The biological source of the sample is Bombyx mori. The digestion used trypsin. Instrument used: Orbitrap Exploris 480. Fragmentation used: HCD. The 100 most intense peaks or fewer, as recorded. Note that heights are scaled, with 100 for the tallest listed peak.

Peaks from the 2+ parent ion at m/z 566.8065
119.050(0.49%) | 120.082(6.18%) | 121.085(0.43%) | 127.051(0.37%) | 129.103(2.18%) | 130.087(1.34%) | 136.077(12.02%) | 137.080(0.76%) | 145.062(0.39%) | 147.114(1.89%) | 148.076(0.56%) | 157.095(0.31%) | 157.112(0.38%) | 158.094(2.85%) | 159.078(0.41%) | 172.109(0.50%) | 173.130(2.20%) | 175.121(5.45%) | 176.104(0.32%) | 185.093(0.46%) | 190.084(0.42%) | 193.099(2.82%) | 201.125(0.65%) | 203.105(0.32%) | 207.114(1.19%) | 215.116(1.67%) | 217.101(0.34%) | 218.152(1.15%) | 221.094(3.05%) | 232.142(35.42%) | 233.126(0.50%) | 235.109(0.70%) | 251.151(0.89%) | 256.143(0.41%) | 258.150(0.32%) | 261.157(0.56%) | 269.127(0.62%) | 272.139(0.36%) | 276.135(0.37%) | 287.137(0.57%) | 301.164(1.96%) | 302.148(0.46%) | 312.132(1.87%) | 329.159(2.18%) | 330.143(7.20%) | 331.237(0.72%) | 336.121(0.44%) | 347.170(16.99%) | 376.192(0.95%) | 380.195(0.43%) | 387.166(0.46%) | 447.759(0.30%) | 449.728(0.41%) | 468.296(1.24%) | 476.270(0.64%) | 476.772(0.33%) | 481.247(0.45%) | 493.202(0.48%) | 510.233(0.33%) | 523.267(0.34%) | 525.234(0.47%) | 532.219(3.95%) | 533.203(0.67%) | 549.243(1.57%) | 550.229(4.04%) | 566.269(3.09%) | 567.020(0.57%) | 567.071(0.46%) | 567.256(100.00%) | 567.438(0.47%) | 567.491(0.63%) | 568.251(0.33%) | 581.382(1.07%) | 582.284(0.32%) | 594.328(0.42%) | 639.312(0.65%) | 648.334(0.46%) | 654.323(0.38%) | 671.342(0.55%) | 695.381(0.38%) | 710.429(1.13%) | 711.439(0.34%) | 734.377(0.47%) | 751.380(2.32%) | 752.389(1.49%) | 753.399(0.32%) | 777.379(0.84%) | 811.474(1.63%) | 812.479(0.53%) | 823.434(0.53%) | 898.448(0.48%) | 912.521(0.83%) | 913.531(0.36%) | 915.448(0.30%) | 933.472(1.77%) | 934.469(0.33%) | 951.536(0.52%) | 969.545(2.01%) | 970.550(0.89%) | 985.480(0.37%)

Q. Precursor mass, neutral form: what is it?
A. Evaluating 2 × (m/z − 1.00728) gives 1131.598 Da.

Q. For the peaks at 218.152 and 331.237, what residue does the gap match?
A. They sit 113.085 apart, and that matches leucine or isoleucine (L/I) (residue mass 113.084).

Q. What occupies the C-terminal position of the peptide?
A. K, lysine.

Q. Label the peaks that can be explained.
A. y1 = 147.114; y2 = 218.152; y3 = 331.237; y4 = 468.296; y5 = 581.382; y6 = 710.429; y7 = 811.474; y8 = 912.521; y9 = 969.545; b2 = 221.094; y1-H2O = 129.103; y1-NH3 = 130.087; y2-NH3 = 201.125; y8-H2O(2+) = 447.759; y9-H2O = 951.536; y9-H2O(2+) = 476.270; a2 = 193.099; internal-ELH = 380.195; internal-TELH = 481.247; imm(Y) = 136.077; imm(Y) 13C = 137.080; y9-H2O(2+) 13C = 476.772; y7 13C = 812.479; y8 13C = 913.531; y9 13C = 970.550

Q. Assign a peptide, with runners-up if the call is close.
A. YGTTELHLAK, 99%

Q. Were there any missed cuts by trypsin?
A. No.